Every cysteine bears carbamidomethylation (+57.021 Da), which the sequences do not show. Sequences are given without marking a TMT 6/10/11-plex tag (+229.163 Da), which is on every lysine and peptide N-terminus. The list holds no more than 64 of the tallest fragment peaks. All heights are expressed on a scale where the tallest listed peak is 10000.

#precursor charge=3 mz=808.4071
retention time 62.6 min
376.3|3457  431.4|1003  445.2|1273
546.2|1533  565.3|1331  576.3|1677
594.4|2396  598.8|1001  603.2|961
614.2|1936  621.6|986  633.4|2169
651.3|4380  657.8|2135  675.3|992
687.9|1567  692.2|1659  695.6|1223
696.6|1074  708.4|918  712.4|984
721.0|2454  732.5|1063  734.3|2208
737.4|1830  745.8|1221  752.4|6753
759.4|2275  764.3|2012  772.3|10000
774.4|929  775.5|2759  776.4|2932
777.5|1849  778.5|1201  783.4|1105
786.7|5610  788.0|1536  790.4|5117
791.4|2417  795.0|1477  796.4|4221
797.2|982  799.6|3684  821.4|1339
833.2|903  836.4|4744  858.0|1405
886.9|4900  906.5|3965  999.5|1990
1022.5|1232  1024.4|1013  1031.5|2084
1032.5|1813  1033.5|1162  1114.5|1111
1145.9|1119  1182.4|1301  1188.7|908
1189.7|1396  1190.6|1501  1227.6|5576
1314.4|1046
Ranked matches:
  EPNSENVDISSGGGVTGW(+31.99)K (90%)
Chemical formula: C97[13C]8H165N25[15N]2O38 | Mass error: -1.0 ppm | Intensity explained: 43% | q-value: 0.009 | From protein: Ras-related protein Rab-10 (RAB10, P61026) | Protein's organism: Homo sapiens | Stretches of unproven order: E1-V7
Interpreted peaks: 376.3 -> y1; 576.3 -> y2-H2O; 594.4 -> y2; 598.8 -> y10^2+; 614.2 -> b9^2+; 633.4 -> y3-H2O; 651.3 -> y3; 657.8 -> b10^2+; 721.0 -> b12-H2O^2+; 734.3 -> y4-H2O; 752.4 -> y4; 786.7 -> b14^2+; 836.4 -> b15^2+; 886.9 -> b16^2+; 906.5 -> b17-H2O^2+; 999.5 -> b7; 1022.5 -> y8; 1114.5 -> b8; 1227.6 -> b9; 1314.4 -> b10

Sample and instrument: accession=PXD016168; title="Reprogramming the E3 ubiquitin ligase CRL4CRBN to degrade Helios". Taxon: Homo sapiens. The sample: run type: fraction series; strain: Jurkat; material: cells; health: T-cell acute lymphoblastic leukemia cell line; time: 4 hours; tmt channels: vehicle (DMSO) x3, ALV1 1 µM, ALV2 1 µM; fraction: 1. Proteins were digested with trypsin. Peptides were fragmented with CID and the spectra were recorded on Orbitrap Fusion Lumos. Fragment masses are of low resolution, good to about 0.5 m/z.